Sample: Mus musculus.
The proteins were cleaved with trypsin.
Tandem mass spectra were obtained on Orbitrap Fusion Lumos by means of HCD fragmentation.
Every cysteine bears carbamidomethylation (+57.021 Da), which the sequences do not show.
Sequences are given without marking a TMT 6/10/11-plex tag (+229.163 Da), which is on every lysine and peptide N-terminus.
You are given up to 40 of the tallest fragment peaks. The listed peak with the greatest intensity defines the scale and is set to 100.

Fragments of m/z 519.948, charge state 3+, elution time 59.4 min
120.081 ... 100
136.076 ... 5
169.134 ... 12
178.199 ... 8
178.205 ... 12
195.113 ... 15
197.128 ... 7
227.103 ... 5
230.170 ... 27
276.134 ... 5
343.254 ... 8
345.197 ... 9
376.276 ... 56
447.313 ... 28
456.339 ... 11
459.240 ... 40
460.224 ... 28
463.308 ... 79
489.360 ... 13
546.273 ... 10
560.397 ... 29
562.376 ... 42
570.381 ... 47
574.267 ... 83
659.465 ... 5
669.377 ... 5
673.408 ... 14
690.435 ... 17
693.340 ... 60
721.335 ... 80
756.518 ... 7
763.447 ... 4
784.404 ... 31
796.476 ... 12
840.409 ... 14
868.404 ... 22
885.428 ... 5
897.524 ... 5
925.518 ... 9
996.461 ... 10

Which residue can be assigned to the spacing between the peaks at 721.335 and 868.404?
The distance between the peaks is 147.069, which fits the residue mass of phenylalanine (F), 147.068.

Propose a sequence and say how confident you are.
#1 DDNFFQVSK	near certain

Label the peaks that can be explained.
120.081 = F immonium; 230.170 = cleaved tag; 276.134 = int(FQ); 345.197 = b1; 376.276 = y1; 460.224 = b2; 463.308 = y2; 546.273 = a3; 562.376 = y3; 574.267 = b3; 673.408 = y4-17; 690.435 = y4; 693.340 = a4; 721.335 = b4; 840.409 = a5; 868.404 = b5; 996.461 = b6

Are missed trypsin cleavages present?
Missed cleavages: none.

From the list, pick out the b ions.
b1, b2, b3, b4, b5 and b6.